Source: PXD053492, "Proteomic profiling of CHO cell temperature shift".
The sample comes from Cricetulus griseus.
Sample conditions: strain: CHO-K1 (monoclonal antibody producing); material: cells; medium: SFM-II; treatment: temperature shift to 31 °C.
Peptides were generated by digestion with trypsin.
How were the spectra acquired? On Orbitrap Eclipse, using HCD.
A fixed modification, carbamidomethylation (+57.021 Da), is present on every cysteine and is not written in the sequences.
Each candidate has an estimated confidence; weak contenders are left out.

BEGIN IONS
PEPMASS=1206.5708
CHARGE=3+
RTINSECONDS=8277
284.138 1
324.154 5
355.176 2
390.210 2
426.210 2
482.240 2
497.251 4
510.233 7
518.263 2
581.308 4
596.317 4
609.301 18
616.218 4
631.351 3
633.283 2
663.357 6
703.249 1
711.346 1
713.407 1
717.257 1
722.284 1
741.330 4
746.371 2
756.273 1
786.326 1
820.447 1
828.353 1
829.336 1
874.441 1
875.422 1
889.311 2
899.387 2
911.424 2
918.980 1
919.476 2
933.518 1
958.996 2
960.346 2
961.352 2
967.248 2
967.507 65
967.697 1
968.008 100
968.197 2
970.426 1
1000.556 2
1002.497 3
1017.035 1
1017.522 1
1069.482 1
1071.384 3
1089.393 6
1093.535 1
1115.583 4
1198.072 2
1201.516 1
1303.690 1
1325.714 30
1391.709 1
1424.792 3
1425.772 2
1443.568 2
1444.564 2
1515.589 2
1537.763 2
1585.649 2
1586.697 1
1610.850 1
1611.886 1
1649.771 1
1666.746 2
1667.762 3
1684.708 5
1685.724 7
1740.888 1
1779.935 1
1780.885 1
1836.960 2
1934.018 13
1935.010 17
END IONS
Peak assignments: 390.210 = y3, 518.263 = y4, 631.351 = y5, 746.371 = y6, 874.441 = y7, 1002.497 = y8, 1115.583 = y9, 1325.714 = y11, 663.357 = y11(2+), 1424.792 = y12, 1610.850 = y13, 1836.960 = y15, 918.980 = y15(2+), 1934.018 = y16, 967.507 = y16(2+), 1017.035 = y17(2+), 616.218 = b6, 703.249 = b7, 889.311 = b9, 960.346 = b10, 1089.393 = b11, 1443.568 = b14, 1585.649 = b16, 1684.708 = b17, 958.996 = y16-NH3(2+), 756.273 = b8-H2O, 1071.384 = b11-H2O, 284.138 = internal PW, 324.154 = internal PPE, 355.176 = internal PWA, 426.210 = internal PWAA, 497.251 = internal PWAAA, 510.233 = internal PPEW, 596.317 = internal PWAAAV, 609.301 = internal PPEWV, 919.476 = y15(2+)+i, 961.352 = b10+i, 968.008 = y16(2+)+i, 1444.564 = b14+i, 1685.724 = b17+i, 1935.010 = y16+i
Proposed sequence: DEQDGASADAEPWAAAVPPEWVPIIQQDIQSQR, 99%
Chemical formula: C158H237N43O55 | Explained intensity: 85% | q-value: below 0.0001 | Stretches of unproven order: D1-A6, A8-D9, P12-A14, P19-E20, P23-I24, S31-R33